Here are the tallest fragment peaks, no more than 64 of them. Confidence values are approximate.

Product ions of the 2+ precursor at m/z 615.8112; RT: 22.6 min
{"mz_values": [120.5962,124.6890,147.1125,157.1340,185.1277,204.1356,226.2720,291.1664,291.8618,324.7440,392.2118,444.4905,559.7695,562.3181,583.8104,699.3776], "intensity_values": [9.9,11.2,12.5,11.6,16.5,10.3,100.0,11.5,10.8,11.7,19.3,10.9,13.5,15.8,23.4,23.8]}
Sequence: LAEAM[+15.9949]HAVTSGK (confidence 99%)
PTMs: oxidation on M5; Formula: C51H87N15O18S; Theoretical neutral mass: 1229.6074 Da; Precursor mass error: +0.3 ppm; Matched intensity: 46%; Bond coverage: 7 of 11; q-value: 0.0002; Measured neutral mass: 1229.608 Da
Identified fragments: 147.1125 y1, 204.1356 y2, 291.1664 y3, 392.2118 y4, 562.3181 y6, 699.3776 y7, 185.1277 b2, 157.1340 a2, 583.8104 p-64(2+)

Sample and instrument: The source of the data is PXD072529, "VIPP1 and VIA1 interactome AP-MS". The study covers Synechocystis sp. PCC 6803 and Chlamydomonas reinhardtii. The sample: extract: co-immunoprecipitation eluate, in-gel trypsin digest. Digestion of the proteins employed trypsin. Dissociation method: HCD.